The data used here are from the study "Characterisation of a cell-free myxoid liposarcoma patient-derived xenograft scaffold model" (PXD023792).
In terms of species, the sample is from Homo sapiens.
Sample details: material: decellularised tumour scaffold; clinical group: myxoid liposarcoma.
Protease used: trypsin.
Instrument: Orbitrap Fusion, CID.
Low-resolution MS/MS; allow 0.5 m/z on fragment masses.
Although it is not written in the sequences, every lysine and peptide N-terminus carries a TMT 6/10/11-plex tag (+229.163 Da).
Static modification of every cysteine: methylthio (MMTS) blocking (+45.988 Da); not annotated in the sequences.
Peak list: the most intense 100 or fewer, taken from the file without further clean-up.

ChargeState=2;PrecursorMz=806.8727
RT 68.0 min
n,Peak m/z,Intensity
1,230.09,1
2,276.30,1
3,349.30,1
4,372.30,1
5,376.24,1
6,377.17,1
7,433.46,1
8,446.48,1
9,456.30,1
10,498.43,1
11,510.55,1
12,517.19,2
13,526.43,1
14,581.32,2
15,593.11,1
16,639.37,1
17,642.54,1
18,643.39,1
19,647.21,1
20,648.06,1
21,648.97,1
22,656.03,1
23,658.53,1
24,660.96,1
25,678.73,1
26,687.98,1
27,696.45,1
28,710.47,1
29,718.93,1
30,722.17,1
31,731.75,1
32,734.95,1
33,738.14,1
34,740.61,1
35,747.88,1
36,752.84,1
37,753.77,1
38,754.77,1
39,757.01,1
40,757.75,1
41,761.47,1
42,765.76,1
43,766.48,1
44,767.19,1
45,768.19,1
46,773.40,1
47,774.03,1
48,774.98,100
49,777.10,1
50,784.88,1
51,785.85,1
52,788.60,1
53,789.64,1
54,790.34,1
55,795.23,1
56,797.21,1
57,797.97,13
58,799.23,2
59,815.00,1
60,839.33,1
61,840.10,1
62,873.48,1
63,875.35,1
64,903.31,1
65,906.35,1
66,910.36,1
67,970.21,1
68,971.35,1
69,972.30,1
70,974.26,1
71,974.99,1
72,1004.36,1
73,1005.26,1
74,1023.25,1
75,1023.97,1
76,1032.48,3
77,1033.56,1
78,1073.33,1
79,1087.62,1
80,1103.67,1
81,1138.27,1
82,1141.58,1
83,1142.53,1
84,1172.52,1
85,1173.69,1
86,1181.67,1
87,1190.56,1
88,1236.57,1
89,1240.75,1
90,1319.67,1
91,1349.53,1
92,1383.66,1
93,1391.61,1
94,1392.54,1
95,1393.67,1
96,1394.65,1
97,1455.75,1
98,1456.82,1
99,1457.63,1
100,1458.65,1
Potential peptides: {"FCLTYEASM(ox)TR": 0.90}
Mods: oxidation on M9 | Theoretical neutral mass: 1611.7298 Da | Backbone bonds with an ion: 1 of 10 | Observed mass: 1611.731 Da
Fragment ions:
797.97 → prec-H2O++
1032.48 → b6
1033.56 → b6 iso1